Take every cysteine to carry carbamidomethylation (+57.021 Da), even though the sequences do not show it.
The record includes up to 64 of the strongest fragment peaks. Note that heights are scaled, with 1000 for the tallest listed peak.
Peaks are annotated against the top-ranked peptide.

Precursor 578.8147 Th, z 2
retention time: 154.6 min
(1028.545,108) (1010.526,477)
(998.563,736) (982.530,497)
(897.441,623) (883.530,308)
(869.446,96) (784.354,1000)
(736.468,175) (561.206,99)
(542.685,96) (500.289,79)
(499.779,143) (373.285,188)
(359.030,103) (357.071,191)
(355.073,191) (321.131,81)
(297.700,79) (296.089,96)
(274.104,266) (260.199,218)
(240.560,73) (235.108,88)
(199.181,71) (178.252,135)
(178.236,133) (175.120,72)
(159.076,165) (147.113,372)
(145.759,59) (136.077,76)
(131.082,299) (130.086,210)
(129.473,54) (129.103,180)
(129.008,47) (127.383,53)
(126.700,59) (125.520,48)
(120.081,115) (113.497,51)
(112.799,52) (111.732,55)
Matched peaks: y1+ +K 147.113, y2+ +L 260.199, y3+ +L 373.285, y6+ +LLD[Cation:Na] 736.468, y7+ +F 883.530, y8+ +D 998.563, y8++ 499.779, b2+ +SA 159.076, b3+ +D 274.104, b7+ 784.354, b8+ +L 897.441, b9+ +L 1010.526, y1-H2O+ 129.103, y1-NH3+ 130.086, a2+ 131.082, a8+ 869.446, a9+ 982.530, imm F 120.081
Best hit: SADFLLDLLK with a sodium ion in place of a proton (+21.982 Da) (unlocalised), probability 0.90
Source protein: Large ribosomal subunit protein uL22 (rpl-17, Q9BL19); Residues: 89-98

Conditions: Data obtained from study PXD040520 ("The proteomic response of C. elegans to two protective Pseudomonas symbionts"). Sample species: Caenorhabditis elegans. Conditions of this sample: material: whole body; genotype: wild type; treatment: Escherichia coli OP50 (control); time: 12 h post L4 (young adult); medium: peptone-free medium plates. Peptides were produced with trypsin as the protease. Acquisition details: instrument Orbitrap Fusion Lumos, fragmentation HCD.